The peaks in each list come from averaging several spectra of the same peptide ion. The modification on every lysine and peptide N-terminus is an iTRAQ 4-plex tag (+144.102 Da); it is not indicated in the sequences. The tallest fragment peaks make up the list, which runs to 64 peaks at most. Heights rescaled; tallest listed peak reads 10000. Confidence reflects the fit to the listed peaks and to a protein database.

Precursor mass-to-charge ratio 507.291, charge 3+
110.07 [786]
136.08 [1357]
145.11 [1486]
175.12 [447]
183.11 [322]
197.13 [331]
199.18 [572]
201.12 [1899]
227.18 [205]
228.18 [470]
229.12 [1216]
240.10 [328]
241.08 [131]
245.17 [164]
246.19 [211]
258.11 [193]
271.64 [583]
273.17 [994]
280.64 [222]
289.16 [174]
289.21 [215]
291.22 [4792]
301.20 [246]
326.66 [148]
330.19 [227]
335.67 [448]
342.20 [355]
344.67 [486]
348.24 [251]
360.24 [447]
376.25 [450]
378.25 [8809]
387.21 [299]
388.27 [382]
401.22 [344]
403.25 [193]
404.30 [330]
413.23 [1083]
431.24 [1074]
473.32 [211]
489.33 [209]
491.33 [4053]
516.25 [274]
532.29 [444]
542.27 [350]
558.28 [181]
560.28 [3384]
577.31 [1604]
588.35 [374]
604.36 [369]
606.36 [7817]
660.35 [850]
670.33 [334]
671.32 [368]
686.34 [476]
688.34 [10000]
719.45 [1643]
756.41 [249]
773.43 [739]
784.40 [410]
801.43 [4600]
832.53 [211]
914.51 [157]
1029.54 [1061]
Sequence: QGTEQLIDISK (prob. 99%)
Modified residues: only the fixed ones; Cleavages seen: 10 of 10; Protein: Cytoadherence-linked asexual protein 3.1 (CLAG3.1, O77310)
Explained peaks: 291.22 [y1], 378.25 [y2], 491.33 [y3], 606.36 [y4], 719.45 [y5], 832.53 [y6], 273.17 [b1], 330.19 [b2], 431.24 [b3], 560.28 [b4], 688.34 [b5], 801.43 [b6], 914.51 [b7], 1029.54 [b8], 360.24 [y2-H2O], 473.32 [y3-H2O], 588.35 [y4-H2O], 413.23 [b3-H2O], 542.27 [b4-H2O], 670.33 [b5-H2O], 671.32 [b5-NH3], 784.40 [b6-NH3], 245.17 [a1], 403.25 [a3], 532.29 [a4], 660.35 [a5], 773.43 [a6], 183.11 [int IS-H2O], 199.18 [int LI-CO], 201.12 [int IS], 227.18 [int LI], 229.12 [int ID], 240.10 [int EQ-H2O], 258.11 [int EQ], 342.20 [int LID], 145.11 [tag ion]

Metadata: The analysed material came from Plasmodium falciparum. Frag. method: HCD.